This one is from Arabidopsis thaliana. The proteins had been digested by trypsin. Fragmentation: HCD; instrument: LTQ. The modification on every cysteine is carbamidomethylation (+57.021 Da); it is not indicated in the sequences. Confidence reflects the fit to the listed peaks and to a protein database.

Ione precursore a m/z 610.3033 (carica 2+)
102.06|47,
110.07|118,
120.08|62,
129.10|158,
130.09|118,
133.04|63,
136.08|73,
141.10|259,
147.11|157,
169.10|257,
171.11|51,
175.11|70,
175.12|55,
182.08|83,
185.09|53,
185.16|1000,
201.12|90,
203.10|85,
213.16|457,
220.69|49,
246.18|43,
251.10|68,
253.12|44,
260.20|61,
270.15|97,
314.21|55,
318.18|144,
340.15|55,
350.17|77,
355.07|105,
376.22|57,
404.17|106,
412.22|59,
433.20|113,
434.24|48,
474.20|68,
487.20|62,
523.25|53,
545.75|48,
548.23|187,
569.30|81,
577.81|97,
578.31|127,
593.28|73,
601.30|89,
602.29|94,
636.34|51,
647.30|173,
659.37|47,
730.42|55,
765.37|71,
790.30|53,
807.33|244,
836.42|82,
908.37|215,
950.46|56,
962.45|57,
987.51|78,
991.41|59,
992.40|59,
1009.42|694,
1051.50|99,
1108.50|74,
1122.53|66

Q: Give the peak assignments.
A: 141.10 a2, 169.10 b2, 129.10 y1-H2O, 147.11 y1, 130.09 y1-NH3, 1051.50 y10, 270.15 b3, 201.12 y2-NH3, 601.30 precursor-H2O++, 836.42 y8, 987.51 y10-CH4SO, 765.37 y7, 1122.53 y11, 376.22 y4, 950.46 y9, 523.25 y5, 636.34 y6, 102.06 imm(E)

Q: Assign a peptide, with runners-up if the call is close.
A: {"PATNAELM(ox)ASAK": "high"}

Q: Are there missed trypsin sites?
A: No site was missed.